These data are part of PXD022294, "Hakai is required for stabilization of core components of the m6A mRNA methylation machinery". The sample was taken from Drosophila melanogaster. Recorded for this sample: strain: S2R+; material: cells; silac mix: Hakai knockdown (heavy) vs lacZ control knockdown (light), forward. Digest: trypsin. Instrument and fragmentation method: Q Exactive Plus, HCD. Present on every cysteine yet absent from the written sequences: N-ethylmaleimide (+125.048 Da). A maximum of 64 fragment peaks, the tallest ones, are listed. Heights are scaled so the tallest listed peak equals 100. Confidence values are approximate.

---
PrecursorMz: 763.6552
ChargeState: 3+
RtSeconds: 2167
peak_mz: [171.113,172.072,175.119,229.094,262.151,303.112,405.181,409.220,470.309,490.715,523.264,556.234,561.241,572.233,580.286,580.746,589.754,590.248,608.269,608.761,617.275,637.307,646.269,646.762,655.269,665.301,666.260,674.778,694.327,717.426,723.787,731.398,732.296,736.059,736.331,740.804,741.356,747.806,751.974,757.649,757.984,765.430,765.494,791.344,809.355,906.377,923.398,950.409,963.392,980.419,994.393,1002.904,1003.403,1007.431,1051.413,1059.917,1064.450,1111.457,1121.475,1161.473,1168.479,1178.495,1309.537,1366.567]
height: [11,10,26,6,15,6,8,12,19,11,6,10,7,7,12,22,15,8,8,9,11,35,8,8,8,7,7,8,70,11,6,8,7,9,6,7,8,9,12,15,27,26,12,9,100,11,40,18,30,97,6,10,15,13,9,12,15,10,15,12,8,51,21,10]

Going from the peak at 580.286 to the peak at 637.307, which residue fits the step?
The observed gap, 57.021, agrees with the residue mass of glycine (G), 57.021.

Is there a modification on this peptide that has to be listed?
Yes. Present: deamidation on N19.

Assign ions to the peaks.
175.119  y1
262.151  y2
409.220  y3
523.264  y4
580.286  y5
637.307  y6
694.327  y7
809.355  y8
405.181  y8²⁺
923.398  y9
980.419  y10
490.715  y10²⁺
1111.457  y11
556.234  y11²⁺
1168.479  y12
1002.904  y23²⁺
1059.917  y24²⁺
171.113  b2
665.301  b7
950.409  b11
1007.431  b12
1064.450  b13
1121.475  b14
561.241  b14²⁺
1178.495  b15
589.754  b15²⁺
1309.537  b16
655.269  b16²⁺
1366.567  b17
740.804  b18²⁺
791.344  y8-H2O
906.377  y9-NH3
963.392  y10-NH3
994.393  y23-NH3²⁺
1051.413  y24-NH3²⁺
1161.473  b15-NH3
580.746  b15-H2O²⁺
646.269  b16-H2O²⁺
646.762  b16-NH3²⁺
674.778  b17-H2O²⁺
732.296  b18-NH3²⁺
757.649  parent-H2O³⁺
757.984  parent-NH3³⁺
172.072  internal NG
229.094  internal NGG
303.112  internal MGN
1003.403  y23²⁺ iso1

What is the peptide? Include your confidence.
GLNGGEHGGGNGGGGMGNN[Deamidated]GGGNFSR
Match probability: 99%

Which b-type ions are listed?
b2, b7, b11, b12, b13, b14, b15, b16, b17 and b18.

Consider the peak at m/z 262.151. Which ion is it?
You are looking at y2 at m/z 262.151, which corresponds to the last 2 residues (SR), charge 1+.